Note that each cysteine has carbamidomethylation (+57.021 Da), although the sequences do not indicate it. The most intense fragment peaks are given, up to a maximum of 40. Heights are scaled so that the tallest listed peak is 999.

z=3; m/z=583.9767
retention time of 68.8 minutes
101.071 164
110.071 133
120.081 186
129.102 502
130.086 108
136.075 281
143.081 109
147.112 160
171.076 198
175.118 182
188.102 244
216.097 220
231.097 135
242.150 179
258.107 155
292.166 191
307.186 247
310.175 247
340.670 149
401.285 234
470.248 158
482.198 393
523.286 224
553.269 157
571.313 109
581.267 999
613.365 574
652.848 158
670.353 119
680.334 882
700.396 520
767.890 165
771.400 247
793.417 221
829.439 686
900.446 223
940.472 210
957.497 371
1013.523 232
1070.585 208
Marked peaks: 175.118 (y1), 401.285 (y3), 613.365 (y5), 307.186 (y5^2), 700.396 (y6), 829.439 (y7), 957.497 (y8), 1070.585 (y9), 482.198 (b4), 581.267 (b5), 680.334 (b6), 340.670 (b6^2), 793.417 (b7), 940.472 (y8-NH3), 470.248 (y8-H2O^2), 553.269 (a5), 242.150 (int(LQ)), 258.107 (int(EQ)), 101.071 (imm. Q), 110.071 (imm. H)
Possible identities:
1. HSEQVVLQESPDILR (confidence 0.99)
Modifications: none
Monoisotopic mass: 1748.9057 Da
Matched intensity: 63%
Cleavages seen: 9 of 14
Measured neutral mass: 1748.908 Da
Likely also present: NTTEYKLETFGGVYK, charge 3, m/z 583.96; its peaks: 147.112 (y1), 216.097 (b2), 310.175 (y2), 523.286 (y5), 670.353 (y6), 771.400 (y7), 900.446 (y8), 1013.523 (y9)

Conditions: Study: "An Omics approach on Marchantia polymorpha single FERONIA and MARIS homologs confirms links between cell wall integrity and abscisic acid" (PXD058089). Derived from Marchantia polymorpha. Sample details: run type: fraction series; material: thallus with rhizoids; pooled conditions: Tak-1, Tak-2, Mpfer-1, Mpmri-1; extract: strong cation exchange fractionation; fraction: SCX fraction 8. The peptides come from proteins digested with trypsin. Instrument: Q Exactive Plus; fragmentation: HCD.